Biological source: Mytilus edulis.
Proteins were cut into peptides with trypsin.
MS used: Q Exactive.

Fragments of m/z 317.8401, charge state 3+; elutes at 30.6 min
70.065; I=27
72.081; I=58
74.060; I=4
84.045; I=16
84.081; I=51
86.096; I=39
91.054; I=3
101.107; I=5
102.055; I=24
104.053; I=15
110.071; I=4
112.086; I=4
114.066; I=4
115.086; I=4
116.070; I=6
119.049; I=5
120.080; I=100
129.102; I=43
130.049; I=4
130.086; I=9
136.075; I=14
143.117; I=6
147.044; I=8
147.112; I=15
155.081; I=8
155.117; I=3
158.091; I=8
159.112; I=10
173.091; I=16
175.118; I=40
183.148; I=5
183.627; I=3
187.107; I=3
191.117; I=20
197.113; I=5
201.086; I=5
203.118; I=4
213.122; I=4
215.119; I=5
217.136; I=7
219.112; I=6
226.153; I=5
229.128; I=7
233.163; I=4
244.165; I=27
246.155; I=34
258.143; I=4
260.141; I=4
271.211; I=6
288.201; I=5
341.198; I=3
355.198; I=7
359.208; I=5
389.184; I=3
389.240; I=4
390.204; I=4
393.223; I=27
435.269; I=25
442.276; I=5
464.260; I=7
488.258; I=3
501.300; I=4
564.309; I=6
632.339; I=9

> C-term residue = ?
Arginine [R].

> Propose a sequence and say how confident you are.
KVMEAFAR [very high]

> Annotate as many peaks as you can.
| m/z | ion |
|---|---|
| 72.081 | Imm-V |
| 84.045 | Imm-E-H2O |
| 84.081 | Imm-K-NH3 |
| 101.107 | a1 |
| 102.055 | Imm-E |
| 104.053 | Imm-M |
| 112.086 | Imm-R-NH3 |
| 120.080 | Imm-F |
| 158.091 | y1-NH3 |
| 175.118 | y1 |
| 197.113 | y3²⁺ |
| 229.128 | y2-NH3 |
| 246.155 | y2 |
| 341.198 | b3-H2O |
| 359.208 | b3 |
| 393.223 | y3 |
| 464.260 | y4 |

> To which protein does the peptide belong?
2-oxoisovalerate dehydrogenase subunit alpha (MEDL_18244, A0A8S3R720), residues 371 to 378; it is shared, with other genes numbering 1.

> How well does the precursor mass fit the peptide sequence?
Against the calculated m/z of 317.8409, the error is -2.4 ppm.

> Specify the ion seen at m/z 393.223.
What appears at m/z 393.223 is y3, namely the last 3 residues (FAR), charge 1+.

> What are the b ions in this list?
b3.